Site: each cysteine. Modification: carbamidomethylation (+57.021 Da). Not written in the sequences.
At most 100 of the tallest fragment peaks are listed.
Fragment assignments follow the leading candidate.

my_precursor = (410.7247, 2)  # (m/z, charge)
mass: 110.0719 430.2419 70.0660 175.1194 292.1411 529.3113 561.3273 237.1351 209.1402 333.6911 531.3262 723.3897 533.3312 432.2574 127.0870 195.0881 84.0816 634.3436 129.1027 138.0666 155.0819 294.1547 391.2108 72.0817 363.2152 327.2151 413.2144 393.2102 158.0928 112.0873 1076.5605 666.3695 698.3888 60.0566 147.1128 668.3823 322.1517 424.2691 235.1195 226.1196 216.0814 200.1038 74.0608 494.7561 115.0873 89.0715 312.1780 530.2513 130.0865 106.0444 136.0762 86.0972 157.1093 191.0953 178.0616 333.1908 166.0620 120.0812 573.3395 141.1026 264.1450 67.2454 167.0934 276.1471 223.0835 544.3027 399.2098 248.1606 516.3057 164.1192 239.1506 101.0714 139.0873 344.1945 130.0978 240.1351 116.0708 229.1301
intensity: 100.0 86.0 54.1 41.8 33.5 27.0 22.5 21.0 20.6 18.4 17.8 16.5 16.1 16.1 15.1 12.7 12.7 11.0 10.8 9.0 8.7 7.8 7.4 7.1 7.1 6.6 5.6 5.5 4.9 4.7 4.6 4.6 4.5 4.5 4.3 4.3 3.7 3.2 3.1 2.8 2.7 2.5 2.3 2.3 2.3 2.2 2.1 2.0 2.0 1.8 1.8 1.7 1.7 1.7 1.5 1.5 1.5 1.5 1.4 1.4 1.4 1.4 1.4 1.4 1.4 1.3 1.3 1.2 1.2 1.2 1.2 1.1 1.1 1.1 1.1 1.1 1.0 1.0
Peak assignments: 175.1194 = y1; 333.1908 = y3; 430.2419 = y4; 529.3113 = y5; 666.3695 = y6; 333.6911 = y6^2; 723.3897 = y7; 155.0819 = b2; 292.1411 = b3; 391.2108 = b4; 157.1093 = y1-H2O; 158.0928 = y1-NH3; 229.1301 = y2-NH3; 413.2144 = y4-NH3; 127.0870 = a2; 264.1450 = a3; 363.2152 = a4; 167.0934 = internal GH-CO; 195.0881 = internal GH; 209.1402 = internal HV-CO; 237.1351 = internal HV; 294.1547 = internal GHV; 70.0660 = imm P; 72.0817 = imm V; 110.0719 = imm H; 112.0873 = imm R-NH3
What it could be:
1. PGHVPSAR [99%]
Elemental formula: C35H57N13O10 | Calculated mass: 819.4351 Da | Mass error: -0.4 ppm | Explained intensity: 70% | Bond coverage: 6 of 7 | Protein: Sulfurtransferase (SRIMR7_16605, A0ABY3Z0J4) | Taxon: Streptomyces rimosus | Order taken from the database: S6-A7

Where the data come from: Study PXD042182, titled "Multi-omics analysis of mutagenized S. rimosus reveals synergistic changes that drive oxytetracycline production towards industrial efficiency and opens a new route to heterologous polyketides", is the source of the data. Organism of origin: Streptomyces rimosus subsp. rimosus. Sample details: material: cells. The digestion used trypsin. Instrument: Q Exactive HF. Where isotope peaks gave a fragment's charge, it was converted to its singly charged m/z.